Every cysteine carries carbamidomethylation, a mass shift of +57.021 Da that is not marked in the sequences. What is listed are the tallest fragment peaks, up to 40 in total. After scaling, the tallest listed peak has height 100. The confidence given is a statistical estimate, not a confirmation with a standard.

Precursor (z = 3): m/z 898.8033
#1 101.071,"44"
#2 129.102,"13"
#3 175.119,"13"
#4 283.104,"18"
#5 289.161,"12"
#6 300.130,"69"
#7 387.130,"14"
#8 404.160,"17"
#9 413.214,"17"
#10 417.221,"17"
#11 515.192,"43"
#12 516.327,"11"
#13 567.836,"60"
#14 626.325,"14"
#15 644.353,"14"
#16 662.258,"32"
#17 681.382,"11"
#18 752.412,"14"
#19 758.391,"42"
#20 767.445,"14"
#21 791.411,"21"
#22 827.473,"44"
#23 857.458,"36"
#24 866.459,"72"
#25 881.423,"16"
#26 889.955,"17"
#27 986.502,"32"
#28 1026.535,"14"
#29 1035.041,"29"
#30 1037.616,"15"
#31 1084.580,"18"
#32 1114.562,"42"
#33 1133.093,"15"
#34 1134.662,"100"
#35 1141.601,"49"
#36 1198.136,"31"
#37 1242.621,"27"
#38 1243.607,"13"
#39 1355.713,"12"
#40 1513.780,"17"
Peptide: NGQINVDAQKISALQQEVNNLQNR, 99%
Modified residues: none
Elemental formula: C111H188N38O40
Mass error: +1.3 ppm
Matched intensity: 53%
Cleavages seen: 15 of 23
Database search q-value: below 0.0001
Neutral mass: 2693.388 Da
Residues the ladder does not order: N1-Q3, D7-I11, S12-A13, N20-L21
Peaks accounted for: [(175.119, "y1"), (289.161, "y2"), (417.221, "y3"), (644.353, "y5"), (758.391, "y6"), (857.458, "y7"), (986.502, "y8"), (1114.562, "y9"), (1242.621, "y10"), (1355.713, "y11"), (1513.780, "y13"), (1035.041, "y18^2"), (1084.580, "y19^2"), (1141.601, "y20^2"), (1198.136, "y21^2"), (300.130, "b3"), (413.214, "b4"), (626.325, "b6"), (1026.535, "y18-17^2"), (1133.093, "y20-17^2"), (283.104, "b3-17"), (101.071, "Imm-Q")]

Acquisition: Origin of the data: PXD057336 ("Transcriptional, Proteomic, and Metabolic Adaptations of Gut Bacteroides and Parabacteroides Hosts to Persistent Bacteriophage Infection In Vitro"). Protease for the digest: trypsin. MS/MS on Orbitrap Exploris 480, fragmentation by HCD.